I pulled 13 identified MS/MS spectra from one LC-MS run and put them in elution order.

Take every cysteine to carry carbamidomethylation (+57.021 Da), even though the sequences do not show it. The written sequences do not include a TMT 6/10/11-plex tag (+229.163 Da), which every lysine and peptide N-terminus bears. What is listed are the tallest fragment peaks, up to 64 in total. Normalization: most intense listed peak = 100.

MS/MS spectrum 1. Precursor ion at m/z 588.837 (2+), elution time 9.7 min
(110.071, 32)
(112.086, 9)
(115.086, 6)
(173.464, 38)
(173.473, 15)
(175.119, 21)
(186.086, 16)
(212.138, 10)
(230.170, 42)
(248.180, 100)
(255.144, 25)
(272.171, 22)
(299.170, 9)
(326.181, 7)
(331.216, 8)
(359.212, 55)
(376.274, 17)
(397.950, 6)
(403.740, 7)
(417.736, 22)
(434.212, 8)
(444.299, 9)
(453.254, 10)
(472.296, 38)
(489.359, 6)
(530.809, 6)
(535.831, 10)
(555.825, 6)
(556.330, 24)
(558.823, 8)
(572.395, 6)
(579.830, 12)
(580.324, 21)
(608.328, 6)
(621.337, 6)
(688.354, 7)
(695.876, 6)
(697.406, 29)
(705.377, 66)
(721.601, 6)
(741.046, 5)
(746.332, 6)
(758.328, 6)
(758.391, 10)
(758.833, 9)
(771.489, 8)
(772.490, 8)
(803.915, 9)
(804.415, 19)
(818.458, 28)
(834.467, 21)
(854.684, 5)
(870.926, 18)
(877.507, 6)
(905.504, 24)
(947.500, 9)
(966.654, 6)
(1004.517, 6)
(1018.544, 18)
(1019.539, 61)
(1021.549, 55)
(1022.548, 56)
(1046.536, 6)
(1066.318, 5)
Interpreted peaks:
m/z 175.12: y1 +R
m/z 272.17: y2 +P
m/z 608.33: y6
m/z 705.38: y7 +P
m/z 818.46: y8 +I
m/z 359.21: b1 +E
m/z 472.30: b2 +I
m/z 697.41: b5 +PGA
m/z 834.47: b6 +H
m/z 417.74: b6++
m/z 905.50: b7 +A
m/z 453.25: b7++
m/z 255.14: y2-NH3
m/z 326.18: y3-NH3
m/z 688.35: y7-NH3
m/z 331.22: a1
m/z 444.30: a2
m/z 877.51: a7
m/z 579.83: precursor-H2O++
m/z 580.32: precursor-NH3++
m/z 434.21: internal PGAHA
m/z 110.07: imm. H
m/z 112.09: imm. R-NH3
m/z 230.17: cleaved tag
Sequence: EIPGAHAPR
Posterior probability: 99%
Other candidates: n/a
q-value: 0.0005
Stretches of unproven order: G4-A5

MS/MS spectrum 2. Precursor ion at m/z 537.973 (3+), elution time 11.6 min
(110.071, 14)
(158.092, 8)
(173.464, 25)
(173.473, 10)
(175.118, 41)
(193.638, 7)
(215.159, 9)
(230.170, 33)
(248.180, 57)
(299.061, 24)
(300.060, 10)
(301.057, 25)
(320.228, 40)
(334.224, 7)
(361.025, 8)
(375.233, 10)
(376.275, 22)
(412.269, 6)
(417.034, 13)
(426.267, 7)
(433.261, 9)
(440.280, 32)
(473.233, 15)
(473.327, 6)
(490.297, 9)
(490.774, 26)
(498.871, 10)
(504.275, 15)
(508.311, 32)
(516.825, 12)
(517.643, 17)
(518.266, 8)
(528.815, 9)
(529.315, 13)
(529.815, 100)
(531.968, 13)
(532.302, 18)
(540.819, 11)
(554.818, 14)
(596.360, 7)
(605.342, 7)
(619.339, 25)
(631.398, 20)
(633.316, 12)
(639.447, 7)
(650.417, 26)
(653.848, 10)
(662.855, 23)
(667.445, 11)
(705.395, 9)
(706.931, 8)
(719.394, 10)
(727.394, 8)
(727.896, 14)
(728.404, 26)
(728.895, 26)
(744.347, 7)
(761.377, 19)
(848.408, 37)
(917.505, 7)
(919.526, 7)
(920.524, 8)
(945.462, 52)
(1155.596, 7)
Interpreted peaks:
m/z 175.12: y1 +R
m/z 375.23: y3 +SL
m/z 504.28: y4 +E
m/z 633.32: y5 +E
m/z 761.38: y6 +Q
m/z 848.41: y7 +S
m/z 945.46: y8 +P
m/z 473.23: y8++
m/z 1155.60: y10 +PL
m/z 193.64: b1++ +R
m/z 667.45: b4 +APL
m/z 334.22: b4++
m/z 426.27: b6++ +PS
m/z 490.30: b7++ +Q
m/z 554.82: b8++ +E
m/z 619.34: b9++ +E
m/z 662.86: b10++ +S
m/z 719.39: b11++ +L
m/z 158.09: y1-NH3
m/z 744.35: y6-NH3
m/z 440.28: b2-NH3
m/z 650.42: b4-NH3
m/z 653.85: b10-H2O++
m/z 639.45: a4
m/z 531.97: precursor-H2O+++
m/z 230.17: cleaved tag
m/z 532.30: precursor-H2O+++ M+1
Sequence: RAPLPSQEESLR
Posterior probability: 99%
Other candidates: n/a
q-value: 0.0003
Stretches of unproven order: P3-L4

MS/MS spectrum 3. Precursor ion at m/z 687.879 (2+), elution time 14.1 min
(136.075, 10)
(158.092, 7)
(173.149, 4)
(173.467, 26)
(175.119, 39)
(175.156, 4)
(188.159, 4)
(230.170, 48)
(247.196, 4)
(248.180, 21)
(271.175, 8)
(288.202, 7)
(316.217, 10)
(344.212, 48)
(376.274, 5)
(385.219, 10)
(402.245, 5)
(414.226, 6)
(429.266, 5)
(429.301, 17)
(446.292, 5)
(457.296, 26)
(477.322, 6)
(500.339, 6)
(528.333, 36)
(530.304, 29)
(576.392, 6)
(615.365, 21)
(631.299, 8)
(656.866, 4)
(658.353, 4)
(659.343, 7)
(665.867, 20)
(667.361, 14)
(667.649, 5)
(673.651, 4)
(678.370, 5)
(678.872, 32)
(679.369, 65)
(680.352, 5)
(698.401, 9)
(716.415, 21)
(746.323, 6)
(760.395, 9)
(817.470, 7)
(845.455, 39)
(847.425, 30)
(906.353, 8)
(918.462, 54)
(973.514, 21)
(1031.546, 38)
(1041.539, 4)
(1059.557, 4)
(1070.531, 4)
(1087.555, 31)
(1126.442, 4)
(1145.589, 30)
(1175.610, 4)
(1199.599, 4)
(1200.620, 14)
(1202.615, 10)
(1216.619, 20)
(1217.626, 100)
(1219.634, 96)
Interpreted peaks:
m/z 175.12: y1 +R
m/z 288.20: y2 +L
m/z 402.25: y3 +N
m/z 530.30: y4 +Q
m/z 659.34: y5 +E
m/z 760.40: y6 +T
m/z 847.43: y7 +S
m/z 918.46: y8 +A
m/z 1031.55: y9 +L
m/z 344.21: b1 +N
m/z 457.30: b2 +L
m/z 528.33: b3 +A
m/z 615.37: b4 +S
m/z 716.42: b5 +T
m/z 845.46: b6 +E
m/z 973.51: b7 +Q
m/z 1087.56: b8 +N
m/z 158.09: y1-NH3
m/z 271.18: y2-NH3
m/z 385.22: y3-NH3
m/z 698.40: b5-H2O
m/z 1070.53: b8-NH3
m/z 316.22: a1
m/z 429.30: a2
m/z 500.34: a3
m/z 1059.56: a8
m/z 678.87: precursor-H2O++
m/z 679.37: precursor-NH3++
m/z 230.17: cleaved tag
Sequence: NLASTEQNLR
Posterior probability: 99%
Other candidates: n/a
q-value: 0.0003
Stretches of unproven order: none

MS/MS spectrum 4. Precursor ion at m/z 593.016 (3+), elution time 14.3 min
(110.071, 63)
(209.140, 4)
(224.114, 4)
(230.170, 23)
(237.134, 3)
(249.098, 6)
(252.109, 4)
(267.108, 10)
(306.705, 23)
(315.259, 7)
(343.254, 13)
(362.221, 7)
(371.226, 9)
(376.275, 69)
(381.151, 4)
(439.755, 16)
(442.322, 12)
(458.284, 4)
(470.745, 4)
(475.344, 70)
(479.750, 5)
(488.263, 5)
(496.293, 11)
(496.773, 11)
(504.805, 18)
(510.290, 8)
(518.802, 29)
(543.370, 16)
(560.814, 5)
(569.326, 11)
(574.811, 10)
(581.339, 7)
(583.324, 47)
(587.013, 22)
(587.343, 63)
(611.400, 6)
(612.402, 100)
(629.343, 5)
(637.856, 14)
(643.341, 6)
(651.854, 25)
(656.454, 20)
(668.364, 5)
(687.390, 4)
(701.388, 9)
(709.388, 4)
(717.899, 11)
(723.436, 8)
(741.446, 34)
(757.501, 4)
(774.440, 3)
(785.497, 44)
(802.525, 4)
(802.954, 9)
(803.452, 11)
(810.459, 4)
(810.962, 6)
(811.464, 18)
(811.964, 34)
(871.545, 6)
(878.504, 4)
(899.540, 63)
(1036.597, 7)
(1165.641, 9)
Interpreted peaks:
m/z 376.28: y1 +K
m/z 475.34: y2 +V
m/z 612.40: y3 +H
m/z 306.71: y3++
m/z 741.45: y4 +E
m/z 371.23: y4++
m/z 878.50: y5 +H
m/z 439.76: y5++
m/z 496.77: y6++ +N
m/z 668.36: y9++ +TLE
m/z 717.90: y10++ +V
m/z 343.25: b1 +I
m/z 442.32: b2 +V
m/z 543.37: b3 +T
m/z 656.45: b4 +L
m/z 785.50: b5 +E
m/z 899.54: b6 +N
m/z 1036.60: b7 +H
m/z 518.80: b7++
m/z 1165.64: b8 +E
m/z 583.32: b8++
m/z 651.85: b9++ +H
m/z 701.39: b10++ +V
m/z 723.44: y4-H2O
m/z 362.22: y4-H2O++
m/z 488.26: y6-NH3++
m/z 709.39: y10-NH3++
m/z 510.29: b7-NH3++
m/z 574.81: b8-NH3++
m/z 643.34: b9-NH3++
m/z 315.26: a1
m/z 757.50: a5
m/z 871.55: a6
m/z 587.01: precursor-H2O+++
m/z 587.34: precursor-NH3+++
m/z 209.14: internal HV-CO
m/z 224.11: internal NH-CO
m/z 237.13: internal HV
m/z 249.10: internal HE-H2O
m/z 252.11: internal NH
m/z 267.11: internal HE
m/z 381.15: internal ENH
m/z 110.07: imm. H
m/z 230.17: cleaved tag
Sequence: IVTLENHEHVK
Posterior probability: 99%
Other candidates: n/a
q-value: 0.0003
Stretches of unproven order: none

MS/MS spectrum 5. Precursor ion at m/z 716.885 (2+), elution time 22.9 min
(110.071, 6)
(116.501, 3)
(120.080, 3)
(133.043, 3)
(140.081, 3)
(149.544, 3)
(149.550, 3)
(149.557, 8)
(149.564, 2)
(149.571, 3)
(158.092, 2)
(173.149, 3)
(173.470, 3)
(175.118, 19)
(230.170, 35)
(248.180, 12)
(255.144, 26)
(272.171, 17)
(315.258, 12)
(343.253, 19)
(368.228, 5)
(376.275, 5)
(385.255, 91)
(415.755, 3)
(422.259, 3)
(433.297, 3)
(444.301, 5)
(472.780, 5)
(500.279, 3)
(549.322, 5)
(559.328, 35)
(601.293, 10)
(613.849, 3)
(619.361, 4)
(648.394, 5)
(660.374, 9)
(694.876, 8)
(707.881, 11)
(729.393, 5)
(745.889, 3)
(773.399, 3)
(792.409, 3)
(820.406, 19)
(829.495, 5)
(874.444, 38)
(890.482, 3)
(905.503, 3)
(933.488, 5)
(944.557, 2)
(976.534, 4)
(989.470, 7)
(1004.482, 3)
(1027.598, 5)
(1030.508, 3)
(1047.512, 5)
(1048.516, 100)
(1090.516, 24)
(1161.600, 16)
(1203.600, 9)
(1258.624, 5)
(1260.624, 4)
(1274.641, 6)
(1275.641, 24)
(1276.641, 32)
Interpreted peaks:
m/z 175.12: y1 +R
m/z 272.17: y2 +P
m/z 385.26: y3 +L
m/z 500.28: y4 +D
m/z 773.40: y6 +CI
m/z 874.44: y7 +T
m/z 989.47: y8 +D
m/z 1090.52: y9 +T
m/z 343.25: b1 +L
m/z 444.30: b2 +T
m/z 559.33: b3 +D
m/z 660.37: b4 +T
m/z 820.41: b5 +C
m/z 933.49: b6 +I
m/z 1048.52: b7 +D
m/z 1161.60: b8 +L
m/z 158.09: y1-NH3
m/z 255.14: y2-NH3
m/z 368.23: y3-NH3
m/z 1030.51: b7-H2O
m/z 315.26: a1
m/z 792.41: a5
m/z 707.88: precursor-H2O++
m/z 133.04: imm. C(cam)
m/z 230.17: cleaved tag
Sequence: LTDTCIDLPR
Posterior probability: 99%
Other candidates: n/a
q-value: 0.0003
Stretches of unproven order: none

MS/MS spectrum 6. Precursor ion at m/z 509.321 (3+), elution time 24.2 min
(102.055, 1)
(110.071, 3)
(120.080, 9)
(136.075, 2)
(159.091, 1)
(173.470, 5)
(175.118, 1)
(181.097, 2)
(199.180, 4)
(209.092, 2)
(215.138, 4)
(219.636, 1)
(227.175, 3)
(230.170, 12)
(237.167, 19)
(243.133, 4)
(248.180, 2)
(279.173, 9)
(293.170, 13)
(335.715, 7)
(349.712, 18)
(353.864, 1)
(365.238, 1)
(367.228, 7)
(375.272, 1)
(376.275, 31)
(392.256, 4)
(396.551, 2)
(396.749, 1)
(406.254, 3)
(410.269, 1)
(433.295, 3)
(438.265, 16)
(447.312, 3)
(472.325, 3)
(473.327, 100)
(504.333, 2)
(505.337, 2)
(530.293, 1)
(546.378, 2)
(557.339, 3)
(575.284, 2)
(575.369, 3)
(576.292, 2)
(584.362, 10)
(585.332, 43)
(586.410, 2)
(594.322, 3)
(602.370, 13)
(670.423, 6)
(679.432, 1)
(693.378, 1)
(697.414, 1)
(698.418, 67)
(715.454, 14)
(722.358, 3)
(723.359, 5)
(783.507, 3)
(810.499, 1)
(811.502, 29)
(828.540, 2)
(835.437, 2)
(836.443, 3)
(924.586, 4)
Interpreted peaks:
m/z 376.28: y1 +K
m/z 473.33: y2 +P
m/z 237.17: y2++
m/z 602.37: y3 +E
m/z 715.45: y4 +L
m/z 828.54: y5 +I
m/z 367.23: b1 +H
m/z 438.27: b2 +A
m/z 219.64: b2++
m/z 585.33: b3 +F
m/z 293.17: b3++
m/z 698.42: b4 +L
m/z 349.71: b4++
m/z 811.50: b5 +I
m/z 406.25: b5++
m/z 924.59: b6 +L
m/z 584.36: y3-H2O
m/z 410.27: a2
m/z 557.34: a3
m/z 670.42: a4
m/z 783.51: a5
m/z 199.18: internal LI-CO
m/z 215.14: internal LE-CO
m/z 227.18: internal LI
m/z 243.13: internal LE
m/z 102.06: imm. E
m/z 110.07: imm. H
m/z 120.08: imm. F
m/z 230.17: cleaved tag
Sequence: HAFLILEPK
Posterior probability: 99%
Other candidates: n/a
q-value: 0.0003
Stretches of unproven order: none

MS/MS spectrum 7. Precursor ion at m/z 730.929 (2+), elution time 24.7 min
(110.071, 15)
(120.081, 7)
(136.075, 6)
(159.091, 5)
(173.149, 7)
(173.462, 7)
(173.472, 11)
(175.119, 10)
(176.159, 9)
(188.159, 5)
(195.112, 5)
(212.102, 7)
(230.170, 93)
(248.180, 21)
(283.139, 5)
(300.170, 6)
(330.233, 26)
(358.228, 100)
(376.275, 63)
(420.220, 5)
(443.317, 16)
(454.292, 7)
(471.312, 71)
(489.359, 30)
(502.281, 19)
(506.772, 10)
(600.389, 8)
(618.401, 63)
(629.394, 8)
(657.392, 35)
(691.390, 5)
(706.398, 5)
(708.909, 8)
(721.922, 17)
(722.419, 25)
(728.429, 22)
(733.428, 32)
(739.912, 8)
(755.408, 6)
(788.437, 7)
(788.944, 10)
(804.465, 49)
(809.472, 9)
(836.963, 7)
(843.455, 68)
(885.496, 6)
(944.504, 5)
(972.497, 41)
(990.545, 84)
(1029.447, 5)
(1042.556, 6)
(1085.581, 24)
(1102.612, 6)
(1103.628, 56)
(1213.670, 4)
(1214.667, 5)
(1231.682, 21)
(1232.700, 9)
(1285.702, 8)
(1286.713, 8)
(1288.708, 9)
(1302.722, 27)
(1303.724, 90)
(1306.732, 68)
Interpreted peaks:
m/z 376.28: y1 +K
m/z 489.36: y2 +I
m/z 618.40: y3 +E
m/z 733.43: y4 +D
m/z 804.47: y5 +A
m/z 990.55: y6 +W
m/z 1103.63: y7 +I
m/z 358.23: b1 +Q
m/z 471.31: b2 +I
m/z 657.39: b3 +W
m/z 728.43: b4 +A
m/z 843.46: b5 +D
m/z 972.50: b6 +E
m/z 1085.58: b7 +I
m/z 600.39: y3-H2O
m/z 330.23: a1
m/z 443.32: a2
m/z 629.39: a3
m/z 944.50: a6
m/z 721.92: precursor-H2O++
m/z 722.42: precursor-NH3++
m/z 300.17: internal IW
m/z 159.09: imm. W
m/z 230.17: cleaved tag
Sequence: QIWADEIK
Posterior probability: 99%
Other candidates: n/a
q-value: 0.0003
Stretches of unproven order: none

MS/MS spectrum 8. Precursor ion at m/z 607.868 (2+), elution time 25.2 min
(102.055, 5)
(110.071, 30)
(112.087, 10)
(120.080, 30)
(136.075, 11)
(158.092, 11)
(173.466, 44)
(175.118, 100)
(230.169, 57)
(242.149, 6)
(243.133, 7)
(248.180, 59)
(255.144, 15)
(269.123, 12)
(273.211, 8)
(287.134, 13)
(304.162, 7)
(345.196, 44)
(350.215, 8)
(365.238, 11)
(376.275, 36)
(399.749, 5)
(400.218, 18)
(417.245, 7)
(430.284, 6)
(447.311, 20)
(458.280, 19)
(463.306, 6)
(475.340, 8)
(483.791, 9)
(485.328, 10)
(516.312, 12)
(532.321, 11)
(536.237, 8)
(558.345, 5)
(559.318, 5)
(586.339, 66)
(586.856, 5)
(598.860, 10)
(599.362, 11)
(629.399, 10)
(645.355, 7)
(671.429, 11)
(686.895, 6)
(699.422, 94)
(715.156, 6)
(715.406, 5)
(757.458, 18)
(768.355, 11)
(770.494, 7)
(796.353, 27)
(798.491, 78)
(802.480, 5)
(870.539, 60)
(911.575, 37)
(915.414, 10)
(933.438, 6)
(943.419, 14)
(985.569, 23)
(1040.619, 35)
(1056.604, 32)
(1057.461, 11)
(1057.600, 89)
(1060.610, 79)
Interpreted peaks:
m/z 175.12: y1 +R
m/z 304.16: y2 +E
m/z 417.25: y3 +L
m/z 516.31: y4 +V
m/z 629.40: y5 +L
m/z 757.46: y6 +Q
m/z 870.54: y7 +I
m/z 345.20: b1 +D
m/z 458.28: b2 +I
m/z 586.34: b3 +Q
m/z 699.42: b4 +L
m/z 798.49: b5 +V
m/z 911.58: b6 +L
m/z 1040.62: b7 +E
m/z 158.09: y1-NH3
m/z 287.13: y2-NH3
m/z 400.22: y3-NH3
m/z 430.28: a2
m/z 558.35: a3
m/z 671.43: a4
m/z 770.49: a5
m/z 598.86: precursor-H2O++
m/z 242.15: internal IQ
m/z 243.13: internal LE
m/z 102.06: imm. E
m/z 112.09: imm. R-NH3
m/z 230.17: cleaved tag
m/z 599.36: precursor-H2O++ M+1
Sequence: DIQLVLER
Posterior probability: 99%
Other candidates: n/a
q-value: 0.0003
Stretches of unproven order: none

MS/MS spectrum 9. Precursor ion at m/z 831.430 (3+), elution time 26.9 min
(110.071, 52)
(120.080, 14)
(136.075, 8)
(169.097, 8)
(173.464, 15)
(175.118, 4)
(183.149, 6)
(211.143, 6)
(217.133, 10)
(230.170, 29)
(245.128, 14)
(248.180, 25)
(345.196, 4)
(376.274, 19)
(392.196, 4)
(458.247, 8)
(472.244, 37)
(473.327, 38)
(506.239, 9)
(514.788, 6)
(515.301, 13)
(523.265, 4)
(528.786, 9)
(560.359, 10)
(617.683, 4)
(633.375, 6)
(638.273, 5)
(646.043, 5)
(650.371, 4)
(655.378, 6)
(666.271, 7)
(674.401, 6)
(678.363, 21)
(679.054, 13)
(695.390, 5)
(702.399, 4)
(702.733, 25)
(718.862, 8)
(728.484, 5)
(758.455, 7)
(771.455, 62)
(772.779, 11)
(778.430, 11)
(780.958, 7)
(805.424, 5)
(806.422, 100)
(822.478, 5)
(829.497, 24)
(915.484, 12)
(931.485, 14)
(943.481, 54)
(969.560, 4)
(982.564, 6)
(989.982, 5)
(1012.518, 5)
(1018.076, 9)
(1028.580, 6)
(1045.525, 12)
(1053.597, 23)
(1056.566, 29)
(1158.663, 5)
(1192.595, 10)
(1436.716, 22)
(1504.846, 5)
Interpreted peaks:
m/z 376.27: y1 +K
m/z 473.33: y2 +P
m/z 560.36: y3 +S
m/z 674.40: y4 +N
m/z 771.46: y5 +P
m/z 931.49: y6 +C
m/z 1045.53: y7 +N
m/z 523.27: y7++
m/z 1192.60: y8 +F
m/z 1436.72: y10 +PF
m/z 718.86: y10++
m/z 345.20: b1 +D
m/z 515.30: b3 +IG
m/z 678.36: b4 +Y
m/z 806.42: b5 +Q
m/z 943.48: b6 +H
m/z 472.24: b6++
m/z 1056.57: b7 +I
m/z 528.79: b7++
m/z 650.37: a4
m/z 778.43: a5
m/z 915.48: a6
m/z 183.15: internal IP-CO
m/z 211.14: internal IP
m/z 217.13: internal PF-CO
m/z 245.13: internal PF
m/z 392.20: internal PFF
m/z 506.24: internal PFFN
m/z 666.27: internal PFFNC
m/z 110.07: imm. H
m/z 120.08: imm. F
m/z 136.08: imm. Y
m/z 230.17: cleaved tag
Sequence: DIGYQHIPFFNCPNSPK
Posterior probability: 99%
Other candidates: n/a
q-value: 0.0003
Stretches of unproven order: I2-G3, P8-F9

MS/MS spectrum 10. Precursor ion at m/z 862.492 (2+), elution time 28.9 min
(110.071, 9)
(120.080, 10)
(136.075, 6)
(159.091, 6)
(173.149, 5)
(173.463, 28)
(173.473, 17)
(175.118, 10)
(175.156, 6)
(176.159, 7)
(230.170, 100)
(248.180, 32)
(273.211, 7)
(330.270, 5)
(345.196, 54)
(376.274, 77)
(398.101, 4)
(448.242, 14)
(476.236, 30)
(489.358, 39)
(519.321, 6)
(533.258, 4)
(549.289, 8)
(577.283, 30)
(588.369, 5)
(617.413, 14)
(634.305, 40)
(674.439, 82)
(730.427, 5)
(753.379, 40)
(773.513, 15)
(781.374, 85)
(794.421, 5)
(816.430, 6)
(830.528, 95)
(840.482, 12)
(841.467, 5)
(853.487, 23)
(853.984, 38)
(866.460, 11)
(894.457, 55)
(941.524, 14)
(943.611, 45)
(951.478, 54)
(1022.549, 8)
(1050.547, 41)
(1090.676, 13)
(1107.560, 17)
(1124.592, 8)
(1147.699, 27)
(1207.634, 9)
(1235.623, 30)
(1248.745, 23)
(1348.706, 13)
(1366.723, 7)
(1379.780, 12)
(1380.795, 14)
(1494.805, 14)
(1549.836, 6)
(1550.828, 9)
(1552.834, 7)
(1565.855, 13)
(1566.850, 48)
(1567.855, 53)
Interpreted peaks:
m/z 376.27: y1 +K
m/z 489.36: y2 +L
m/z 617.41: y3 +Q
m/z 674.44: y4 +G
m/z 773.51: y5 +V
m/z 830.53: y6 +G
m/z 943.61: y7 +I
m/z 1090.68: y8 +F
m/z 1147.70: y9 +G
m/z 1248.75: y10 +T
m/z 1379.78: y11 +M
m/z 345.20: b1 +D
m/z 476.24: b2 +M
m/z 577.28: b3 +T
m/z 634.31: b4 +G
m/z 781.37: b5 +F
m/z 894.46: b6 +I
m/z 951.48: b7 +G
m/z 1050.55: b8 +V
m/z 1107.56: b9 +G
m/z 1235.62: b10 +Q
m/z 1348.71: b11 +L
m/z 448.24: a2
m/z 549.29: a3
m/z 753.38: a5
m/z 866.46: a6
m/z 1022.55: a8
m/z 1207.63: a10
m/z 853.49: precursor-H2O++
m/z 853.98: precursor-NH3++
m/z 120.08: imm. F
m/z 230.17: cleaved tag
m/z 1380.80: y11 M+1
Sequence: DMTGFIGVGQLK
Posterior probability: 99%
Other candidates: n/a
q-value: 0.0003
Stretches of unproven order: none

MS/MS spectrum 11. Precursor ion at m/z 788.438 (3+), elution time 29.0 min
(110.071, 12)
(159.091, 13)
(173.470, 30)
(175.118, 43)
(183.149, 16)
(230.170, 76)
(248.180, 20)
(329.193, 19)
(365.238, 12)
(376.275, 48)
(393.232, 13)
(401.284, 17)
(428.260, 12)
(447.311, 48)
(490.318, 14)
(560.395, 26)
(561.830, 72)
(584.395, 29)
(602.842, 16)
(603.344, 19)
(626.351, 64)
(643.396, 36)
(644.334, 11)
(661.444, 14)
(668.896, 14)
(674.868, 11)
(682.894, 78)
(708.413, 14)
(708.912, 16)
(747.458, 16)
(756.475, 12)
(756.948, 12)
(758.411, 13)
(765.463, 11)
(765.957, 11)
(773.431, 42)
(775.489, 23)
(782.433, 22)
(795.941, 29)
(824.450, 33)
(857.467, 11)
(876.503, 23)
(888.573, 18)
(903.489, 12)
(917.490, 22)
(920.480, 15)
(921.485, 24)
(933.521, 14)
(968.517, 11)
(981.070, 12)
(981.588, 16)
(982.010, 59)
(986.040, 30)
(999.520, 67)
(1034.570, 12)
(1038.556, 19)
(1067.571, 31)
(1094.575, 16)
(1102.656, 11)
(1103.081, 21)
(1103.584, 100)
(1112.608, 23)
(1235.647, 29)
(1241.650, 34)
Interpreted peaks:
m/z 175.12: y1 +R
m/z 401.28: y3 +LI
m/z 773.43: y6 +GWE
m/z 999.52: y8 +PE
m/z 1112.61: y9 +L
m/z 1241.65: y10 +E
m/z 857.47: y12++ +KD
m/z 986.04: y15++ +GTV
m/z 393.23: b1 +Y
m/z 561.83: b6++
m/z 626.35: b7++ +E
m/z 682.89: b8++ +L
m/z 795.94: b10++ +PE
m/z 824.45: b11++ +G
m/z 917.49: b12++ +W
m/z 982.01: b13++ +E
m/z 1038.56: b14++ +L
m/z 365.24: a1
m/z 782.43: precursor-H2O+++
m/z 159.09: imm. W
m/z 230.17: cleaved tag
Sequence: YGTVKDELPEGWELIR
Posterior probability: 99%
Other candidates: n/a
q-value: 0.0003
Stretches of unproven order: G2-V4, K5-D6, P9-E10
Probably co-isolated: IGAIYEGTSNIQLNTIAK (3+), giving y1 376.28, y2 447.31, y3 560.40, b4 584.40, y4 661.44, b5 747.46, y5 775.49, b6 876.50, y6 888.57, b7 933.52, b8 1034.57, b10 1235.65

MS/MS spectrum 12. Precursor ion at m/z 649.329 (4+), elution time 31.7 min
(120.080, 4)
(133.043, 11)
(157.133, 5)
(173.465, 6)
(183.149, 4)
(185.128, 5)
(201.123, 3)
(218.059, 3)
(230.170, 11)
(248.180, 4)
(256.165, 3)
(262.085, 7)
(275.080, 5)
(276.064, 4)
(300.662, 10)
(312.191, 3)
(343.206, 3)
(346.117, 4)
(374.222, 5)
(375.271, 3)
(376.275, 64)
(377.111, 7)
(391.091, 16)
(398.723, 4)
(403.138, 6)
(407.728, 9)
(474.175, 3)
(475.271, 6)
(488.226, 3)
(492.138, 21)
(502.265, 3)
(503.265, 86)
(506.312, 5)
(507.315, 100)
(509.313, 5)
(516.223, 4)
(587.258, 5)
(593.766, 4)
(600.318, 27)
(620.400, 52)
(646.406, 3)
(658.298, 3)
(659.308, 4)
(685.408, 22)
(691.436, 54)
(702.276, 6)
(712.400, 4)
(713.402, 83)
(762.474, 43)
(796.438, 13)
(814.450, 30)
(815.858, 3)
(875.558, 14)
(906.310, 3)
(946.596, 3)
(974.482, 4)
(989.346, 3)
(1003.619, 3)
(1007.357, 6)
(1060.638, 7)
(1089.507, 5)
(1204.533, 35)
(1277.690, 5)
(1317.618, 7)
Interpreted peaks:
m/z 376.28: y1 +K
m/z 507.32: y2 +M
m/z 620.40: y3 +L
m/z 691.44: y4 +A
m/z 762.47: y5 +A
m/z 875.56: y6 +L
m/z 946.60: y7 +A
m/z 1003.62: y8 +G
m/z 1060.64: y9 +G
m/z 1277.69: y11 +GC
m/z 374.22: b2 +SG
m/z 503.27: b3 +E
m/z 600.32: b4 +P
m/z 713.40: b5 +I
m/z 814.45: b6 +T
m/z 974.48: b7 +C
m/z 1089.51: b8 +D
m/z 1204.53: b9 +D
m/z 1317.62: b10 +I
m/z 796.44: b6-H2O
m/z 475.27: a3
m/z 685.41: a5
m/z 157.13: internal AL-CO
m/z 185.13: internal AL
m/z 218.06: internal GC
m/z 256.17: internal ALA
m/z 262.09: internal TC
m/z 275.08: internal GCG
m/z 276.06: internal CD
m/z 312.19: internal PIT
m/z 346.12: internal CGGA
m/z 377.11: internal TCD
m/z 391.09: internal CDD
m/z 492.14: internal TCDD
m/z 702.28: internal PITCDD
m/z 133.04: imm. C(cam)
m/z 230.17: cleaved tag
Sequence: SGEPITCDDIGCGGALAALMK
Posterior probability: 99%
Other candidates: n/a
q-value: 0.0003
Stretches of unproven order: S1-G2, G11-C12

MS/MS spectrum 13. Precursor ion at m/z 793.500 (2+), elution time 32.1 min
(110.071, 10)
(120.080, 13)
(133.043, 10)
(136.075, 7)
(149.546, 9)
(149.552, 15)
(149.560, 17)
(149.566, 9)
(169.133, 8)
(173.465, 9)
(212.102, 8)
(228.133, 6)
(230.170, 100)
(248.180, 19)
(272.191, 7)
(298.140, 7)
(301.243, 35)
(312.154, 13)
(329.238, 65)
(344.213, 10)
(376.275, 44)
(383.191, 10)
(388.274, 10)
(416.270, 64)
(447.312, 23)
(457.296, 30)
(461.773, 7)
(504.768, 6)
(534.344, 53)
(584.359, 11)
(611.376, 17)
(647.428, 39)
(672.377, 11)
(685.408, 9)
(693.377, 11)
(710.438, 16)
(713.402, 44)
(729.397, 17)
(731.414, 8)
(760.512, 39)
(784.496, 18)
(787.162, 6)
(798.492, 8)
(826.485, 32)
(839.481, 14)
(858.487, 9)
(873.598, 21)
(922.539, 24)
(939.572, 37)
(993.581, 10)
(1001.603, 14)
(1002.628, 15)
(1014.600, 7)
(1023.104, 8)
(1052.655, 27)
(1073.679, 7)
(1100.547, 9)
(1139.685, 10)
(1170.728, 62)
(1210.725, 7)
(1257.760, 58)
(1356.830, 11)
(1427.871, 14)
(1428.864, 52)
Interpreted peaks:
m/z 376.28: y1 +K
m/z 447.31: y2 +A
m/z 534.34: y3 +S
m/z 647.43: y4 +L
m/z 760.51: y5 +L
m/z 873.60: y6 +I
m/z 1073.68: y8 +AE
m/z 1170.73: y9 +P
m/z 1257.76: y10 +S
m/z 329.24: b1 +V
m/z 416.27: b2 +S
m/z 584.36: b4 +PA
m/z 713.40: b5 +E
m/z 826.49: b6 +I
m/z 939.57: b7 +L
m/z 1052.66: b8 +L
m/z 1139.69: b9 +S
m/z 1210.73: b10 +A
m/z 301.24: a1
m/z 388.27: a2
m/z 685.41: a5
m/z 798.49: a6
m/z 784.50: precursor-H2O++
m/z 298.14: internal PAE
m/z 230.17: cleaved tag
Sequence: VSPAEILLSAK
Posterior probability: 99%
Other candidates: n/a
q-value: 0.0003
Stretches of unproven order: none

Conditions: The sample comes from Thermochaetoides thermophila. Conditions of this sample: strain: CGMCC 3.17990; material: mycelium; medium: CCM medium; time: 3 days growth; temperature: 30, 50 and 55 °C mixed in one TMT set; fraction: 18. Enzyme: trypsin. Instrument: Q Exactive Plus, HCD.